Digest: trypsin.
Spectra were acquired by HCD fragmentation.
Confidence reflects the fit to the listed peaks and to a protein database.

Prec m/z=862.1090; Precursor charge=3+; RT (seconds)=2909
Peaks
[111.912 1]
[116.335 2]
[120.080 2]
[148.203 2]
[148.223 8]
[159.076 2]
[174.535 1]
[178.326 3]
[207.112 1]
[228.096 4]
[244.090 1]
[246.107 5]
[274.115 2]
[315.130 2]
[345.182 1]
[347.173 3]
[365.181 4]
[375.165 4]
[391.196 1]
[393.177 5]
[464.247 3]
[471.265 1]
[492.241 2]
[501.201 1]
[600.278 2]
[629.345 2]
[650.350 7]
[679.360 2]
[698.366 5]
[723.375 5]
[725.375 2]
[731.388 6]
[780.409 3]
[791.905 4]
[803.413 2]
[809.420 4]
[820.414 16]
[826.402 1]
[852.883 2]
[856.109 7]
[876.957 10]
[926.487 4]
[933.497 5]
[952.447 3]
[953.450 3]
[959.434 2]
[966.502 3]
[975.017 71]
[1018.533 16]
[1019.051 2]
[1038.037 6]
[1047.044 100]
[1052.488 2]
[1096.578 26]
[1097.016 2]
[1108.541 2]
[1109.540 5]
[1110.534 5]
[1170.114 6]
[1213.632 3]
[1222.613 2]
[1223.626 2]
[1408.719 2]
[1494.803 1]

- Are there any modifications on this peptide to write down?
  No, none to report.

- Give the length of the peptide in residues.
  The peptide is 26 residues long.

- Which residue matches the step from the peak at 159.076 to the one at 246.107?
  Peak-to-peak difference 87.031; matches serine (S), residue mass 87.032.

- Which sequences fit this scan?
  TGSFVGSPVLGHGMPARPPPQQGGPR (prob. 99%)

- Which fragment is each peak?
  120.080,immonium F
159.076,b_2
228.096,b_3-H2O
246.107,b_3
365.181,a_4
375.165,b_4-H2O
391.196,internal-GSFV
393.177,b_4
464.247,a_5
492.241,b_5
629.345,y_12++
723.375,y_14++
780.409,y_23+++
791.905,y_15++
809.420,y_24+++
820.414,y_16++
856.109,precursor-H2O+++
876.957,y_17++
926.487,y_18++
933.497,y_9
966.502,y_19-NH3++
975.017,y_19++
1018.533,y_20++
1038.037,y_21-H2O++
1047.044,y_21++
1096.578,y_22++
1170.114,y_23++
1213.632,y_24++
Apparently also in the isolation window: NEAGQLGVGFASQEGTR (2+), giving b_3 315.130, b_9 826.402, y_9 952.447, y_11 1108.541